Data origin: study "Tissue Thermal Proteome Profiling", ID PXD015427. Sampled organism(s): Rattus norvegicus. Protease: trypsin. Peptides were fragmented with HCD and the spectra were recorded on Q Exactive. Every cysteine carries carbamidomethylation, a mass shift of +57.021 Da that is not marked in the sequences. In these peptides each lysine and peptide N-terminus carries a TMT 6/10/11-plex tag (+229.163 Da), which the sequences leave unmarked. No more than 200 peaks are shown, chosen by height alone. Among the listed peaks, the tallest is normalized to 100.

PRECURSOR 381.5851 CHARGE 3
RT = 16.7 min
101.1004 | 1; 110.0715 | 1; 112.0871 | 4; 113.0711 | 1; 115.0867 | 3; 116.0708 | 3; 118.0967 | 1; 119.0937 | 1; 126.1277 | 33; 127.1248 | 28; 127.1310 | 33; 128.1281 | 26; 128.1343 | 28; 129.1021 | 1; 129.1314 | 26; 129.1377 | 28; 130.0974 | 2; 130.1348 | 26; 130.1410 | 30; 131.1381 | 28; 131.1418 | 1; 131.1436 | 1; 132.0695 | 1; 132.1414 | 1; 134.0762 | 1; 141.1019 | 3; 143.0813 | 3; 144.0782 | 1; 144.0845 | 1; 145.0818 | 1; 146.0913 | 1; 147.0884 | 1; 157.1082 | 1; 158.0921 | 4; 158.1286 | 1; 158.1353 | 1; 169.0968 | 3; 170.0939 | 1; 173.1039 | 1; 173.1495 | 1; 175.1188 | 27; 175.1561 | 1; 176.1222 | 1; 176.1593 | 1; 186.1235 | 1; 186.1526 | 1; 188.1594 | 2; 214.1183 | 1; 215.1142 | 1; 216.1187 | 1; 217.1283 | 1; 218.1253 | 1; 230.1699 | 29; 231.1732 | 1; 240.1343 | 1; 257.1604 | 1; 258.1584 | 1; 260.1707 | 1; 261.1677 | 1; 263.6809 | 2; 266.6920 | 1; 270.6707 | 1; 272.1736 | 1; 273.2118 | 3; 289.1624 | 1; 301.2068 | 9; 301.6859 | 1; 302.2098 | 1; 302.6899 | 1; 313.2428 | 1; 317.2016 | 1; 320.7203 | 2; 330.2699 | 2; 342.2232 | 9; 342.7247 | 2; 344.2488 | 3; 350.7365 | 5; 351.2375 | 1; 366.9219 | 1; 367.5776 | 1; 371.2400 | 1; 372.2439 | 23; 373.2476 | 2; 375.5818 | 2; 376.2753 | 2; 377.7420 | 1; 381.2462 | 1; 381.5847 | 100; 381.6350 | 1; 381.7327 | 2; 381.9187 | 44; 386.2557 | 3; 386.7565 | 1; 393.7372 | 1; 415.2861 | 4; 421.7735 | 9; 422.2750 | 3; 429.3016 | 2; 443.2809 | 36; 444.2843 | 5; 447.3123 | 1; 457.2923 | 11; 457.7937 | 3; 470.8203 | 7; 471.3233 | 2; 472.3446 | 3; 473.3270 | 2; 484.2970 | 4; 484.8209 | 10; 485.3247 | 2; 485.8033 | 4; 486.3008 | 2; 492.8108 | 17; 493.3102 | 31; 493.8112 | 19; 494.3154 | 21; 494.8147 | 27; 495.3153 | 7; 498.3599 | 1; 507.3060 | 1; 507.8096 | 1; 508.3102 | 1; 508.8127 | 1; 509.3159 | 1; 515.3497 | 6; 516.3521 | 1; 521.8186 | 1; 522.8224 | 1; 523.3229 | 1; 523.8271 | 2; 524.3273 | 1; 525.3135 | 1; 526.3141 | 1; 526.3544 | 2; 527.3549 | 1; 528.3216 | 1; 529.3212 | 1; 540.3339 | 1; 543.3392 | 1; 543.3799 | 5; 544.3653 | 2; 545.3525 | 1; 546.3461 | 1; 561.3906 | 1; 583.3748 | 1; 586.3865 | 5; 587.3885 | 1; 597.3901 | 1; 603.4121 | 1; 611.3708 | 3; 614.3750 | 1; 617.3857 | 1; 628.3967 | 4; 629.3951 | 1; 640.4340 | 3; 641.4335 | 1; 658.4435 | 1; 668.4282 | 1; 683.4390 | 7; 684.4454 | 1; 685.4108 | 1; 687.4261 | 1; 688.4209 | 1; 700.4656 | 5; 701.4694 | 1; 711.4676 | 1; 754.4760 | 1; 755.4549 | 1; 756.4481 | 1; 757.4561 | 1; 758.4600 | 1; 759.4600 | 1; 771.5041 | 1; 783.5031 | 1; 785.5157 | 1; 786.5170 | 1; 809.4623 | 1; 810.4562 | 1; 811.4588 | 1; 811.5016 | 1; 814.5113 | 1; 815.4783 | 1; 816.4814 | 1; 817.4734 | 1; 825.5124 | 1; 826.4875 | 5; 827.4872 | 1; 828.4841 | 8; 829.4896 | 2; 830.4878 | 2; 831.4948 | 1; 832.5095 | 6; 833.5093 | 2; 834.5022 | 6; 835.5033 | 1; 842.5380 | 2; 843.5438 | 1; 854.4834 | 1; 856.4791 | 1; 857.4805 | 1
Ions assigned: 175.1188 = y1 +R, 266.6920 = y2^2+ +K, 603.4121 = y3 +A, 700.4656 = y4 +P, 350.7365 = y4^2+, 771.5041 = y5 +A, 386.2557 = y5^2+, 842.5380 = y6 +A, 421.7735 = y6^2+, 301.2068 = b1 +A, 372.2439 = b2 +A, 443.2809 = b3 +A, 540.3339 = b4 +P, 611.3708 = b5 +A, 484.8209 = b6^2+ +K, 157.1082 = y1-18, 158.0921 = y1-17, 515.3497 = y2-17, 586.3865 = y3-17, 683.4390 = y4-17, 342.2232 = y4-17^2+, 754.4760 = y5-17, 377.7420 = y5-17^2+, 825.5124 = y6-17, 273.2118 = a1, 344.2488 = a2, 415.2861 = a3, 583.3748 = a5, 375.5818 = p-18^3+, 381.5847 = p^3+, 115.0867 = int(AA-28), 141.1019 = int(AP-28), 143.0813 = int(AA), 169.0968 = int(AP), 240.1343 = int(AAP), 429.3016 = int(AK), 526.3544 = int(PAK), 597.3901 = int(APAK), 112.0871 = Imm-R-17, 230.1699 = tag ion, 126.1277 = reporter ion, 127.1248 = reporter ion, 127.1310 = reporter ion, 128.1281 = reporter ion, 128.1343 = reporter ion, 129.1314 = reporter ion, 129.1377 = reporter ion, 130.1348 = reporter ion, 130.1410 = reporter ion, 131.1381 = reporter ion, 131.1418 = reporter ion, 131.1436 = reporter ion, 144.0845 = int(AA) isotope, 176.1222 = y1 isotope, 231.1732 = tag ion isotope, 302.2098 = b1 isotope, 342.7247 = y4-17^2+ isotope, 351.2375 = y4^2+ isotope, 373.2476 = b2 isotope, 381.9187 = p^3+ isotope, 386.7565 = y5^2+ isotope, 422.2750 = y6^2+ isotope, 444.2843 = b3 isotope, 485.3247 = b6^2+ isotope, 516.3521 = y2-17 isotope, 527.3549 = int(PAK) isotope, 587.3885 = y3-17 isotope, 684.4454 = y4-17 isotope, 701.4694 = y4 isotope, 843.5438 = y6 isotope
Rank 1: AAAPAKR
Match probability: 99%
Runners-up: nothing close
Chemical formula: C45[13C]8H93N13[15N]2O12
Share of listed intensity explained: 70%
Cleavages seen: 6 of 6
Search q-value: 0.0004
From protein: Nucleolar and coiled-body phosphoprotein 1 (Nolc1, P41777)
Position in protein: 105-111
Observed mass: 1141.733 Da